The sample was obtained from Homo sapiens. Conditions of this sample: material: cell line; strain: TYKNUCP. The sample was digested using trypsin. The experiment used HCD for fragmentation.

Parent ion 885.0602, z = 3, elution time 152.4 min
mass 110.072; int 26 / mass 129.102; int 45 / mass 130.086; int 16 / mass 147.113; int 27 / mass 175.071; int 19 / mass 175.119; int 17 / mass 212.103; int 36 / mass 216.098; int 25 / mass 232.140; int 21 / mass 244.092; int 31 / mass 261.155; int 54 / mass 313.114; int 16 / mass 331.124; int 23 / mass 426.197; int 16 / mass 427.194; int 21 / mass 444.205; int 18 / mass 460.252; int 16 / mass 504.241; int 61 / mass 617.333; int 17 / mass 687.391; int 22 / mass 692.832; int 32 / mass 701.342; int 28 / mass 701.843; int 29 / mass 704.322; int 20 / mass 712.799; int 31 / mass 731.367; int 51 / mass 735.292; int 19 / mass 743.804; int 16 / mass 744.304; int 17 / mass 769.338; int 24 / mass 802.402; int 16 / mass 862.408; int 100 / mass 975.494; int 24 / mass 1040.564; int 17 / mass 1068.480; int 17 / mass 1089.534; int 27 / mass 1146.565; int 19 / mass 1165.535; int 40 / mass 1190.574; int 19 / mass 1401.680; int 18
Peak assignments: y1-H2O = 129.102 | y1-NH3 = 130.086 | y1 = 147.113 | b2 = 175.071 | int PN = 212.103 | int NT = 216.098 | b3-H2O = 244.092 | y2 = 261.155 | b4-H2O = 331.124 | int PNTN = 427.194 | b5-H2O = 444.205 | y4 = 504.241 | y12-NH3²⁺ = 692.832 | y12²⁺ = 701.342 | y12²⁺ iso1 = 701.843 | b8 = 704.322 | y6 = 731.367 | y7 = 862.408 | y8 = 975.494 | y9 = 1089.534 | y10 = 1190.574 | y12 = 1401.680
Matches:
1. SSSSLGNATSDEDPNTNIMNINENK as its M+1 isotope, high
Theoretical neutral mass: 2651.1617 Da | Intensity explained: 66% | From protein: Cell division cycle-associated protein 2 (CDCA2, Q69YH5) | Protein positions: 665-689 | Neutral mass: 2652.159 Da (M+1 peak)